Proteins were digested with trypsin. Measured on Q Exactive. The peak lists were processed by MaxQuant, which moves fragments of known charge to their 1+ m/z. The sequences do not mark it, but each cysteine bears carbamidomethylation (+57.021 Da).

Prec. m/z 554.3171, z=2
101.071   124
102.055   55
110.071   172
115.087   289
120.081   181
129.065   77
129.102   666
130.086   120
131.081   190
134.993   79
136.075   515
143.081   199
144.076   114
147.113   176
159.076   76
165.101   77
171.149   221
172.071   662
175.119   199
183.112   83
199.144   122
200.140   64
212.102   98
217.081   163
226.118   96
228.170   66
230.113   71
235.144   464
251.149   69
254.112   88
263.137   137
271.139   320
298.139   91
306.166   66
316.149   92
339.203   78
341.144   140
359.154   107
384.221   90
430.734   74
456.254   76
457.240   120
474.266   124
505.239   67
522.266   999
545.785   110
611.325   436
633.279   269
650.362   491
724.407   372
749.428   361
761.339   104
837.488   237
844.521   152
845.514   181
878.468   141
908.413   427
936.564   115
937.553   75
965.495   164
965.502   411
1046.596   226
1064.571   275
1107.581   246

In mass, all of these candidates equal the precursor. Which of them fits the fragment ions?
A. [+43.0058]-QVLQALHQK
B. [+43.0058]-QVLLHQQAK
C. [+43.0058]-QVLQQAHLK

[+43.0058]-QVLLHQQAK, labeled B. Matched b and y ions: 7 for A, 10 for B and 7 for C.

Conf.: fairly high, 90%
Ions assigned:
immonium Q: 101.07
immonium H: 110.07
y1-H2O: 129.10
y1-NH3: 130.09
a1: 144.08
y1: 147.11
b1: 172.07
y2-H2O: 200.14
b2-NH3: 254.11
b2: 271.14
y5^2+: 306.17
b3: 384.22
y4-H2O: 456.25
y4-NH3: 457.24
y4: 474.27
y5: 611.33
y6: 724.41
y7: 837.49
y8: 936.56